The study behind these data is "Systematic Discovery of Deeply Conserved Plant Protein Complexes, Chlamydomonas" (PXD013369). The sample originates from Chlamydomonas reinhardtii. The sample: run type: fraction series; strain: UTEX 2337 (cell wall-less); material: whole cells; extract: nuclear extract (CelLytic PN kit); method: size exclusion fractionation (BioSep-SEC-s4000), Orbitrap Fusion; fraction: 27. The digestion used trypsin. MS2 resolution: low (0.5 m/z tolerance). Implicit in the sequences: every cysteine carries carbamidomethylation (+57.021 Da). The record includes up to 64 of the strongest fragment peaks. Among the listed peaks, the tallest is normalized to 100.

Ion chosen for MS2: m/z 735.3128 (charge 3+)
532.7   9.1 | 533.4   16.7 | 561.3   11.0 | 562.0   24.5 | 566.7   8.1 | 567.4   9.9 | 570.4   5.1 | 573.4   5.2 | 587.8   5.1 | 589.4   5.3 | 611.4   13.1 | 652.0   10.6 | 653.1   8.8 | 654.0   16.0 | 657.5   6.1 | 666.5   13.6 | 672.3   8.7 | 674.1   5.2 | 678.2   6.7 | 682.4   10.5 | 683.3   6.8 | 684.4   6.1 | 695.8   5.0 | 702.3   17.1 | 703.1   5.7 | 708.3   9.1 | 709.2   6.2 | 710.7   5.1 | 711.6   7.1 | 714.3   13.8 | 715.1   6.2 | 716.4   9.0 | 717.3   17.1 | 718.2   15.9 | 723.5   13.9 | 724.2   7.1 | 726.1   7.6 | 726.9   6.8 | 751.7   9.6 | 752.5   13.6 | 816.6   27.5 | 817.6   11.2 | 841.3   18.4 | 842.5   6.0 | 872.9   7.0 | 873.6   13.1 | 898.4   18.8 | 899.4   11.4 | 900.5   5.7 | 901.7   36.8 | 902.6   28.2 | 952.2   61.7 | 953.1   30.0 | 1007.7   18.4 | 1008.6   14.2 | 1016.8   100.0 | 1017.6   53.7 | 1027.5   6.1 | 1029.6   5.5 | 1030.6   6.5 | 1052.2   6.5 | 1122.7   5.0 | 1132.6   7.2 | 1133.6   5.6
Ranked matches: {"TAETGLEAEKM[Oxidation]EGGMEDMMK": "99%"}
Modifications: oxidation on M11
Formula: C87H146N22O36S4
Monoisotopic mass: 2202.9153 Da
Matched intensity: 44%
Cleavages seen: 14 of 19
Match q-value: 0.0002
Precursor neutral mass: 2202.917 Da
Stretches of unproven order: G14-M19
Identified fragments: 573.4 -> b6, 587.8 -> y10^2, 589.4 -> b11^2, 652.0 -> y11^2, 654.0 -> b12^2, 682.4 -> b13^2, 702.3 -> b7, 703.1 -> b7+i, 716.4 -> y12^2, 751.7 -> y13^2, 816.6 -> y14^2, 841.3 -> y7, 842.5 -> y7+i, 872.9 -> y15^2, 898.4 -> y8 or b17^2, 901.7 -> y16^2, 952.2 -> y17^2, 1016.8 -> y18^2, 1027.5 -> y9, 1029.6 -> b19^2, 1030.6 -> b10, 1052.2 -> y19^2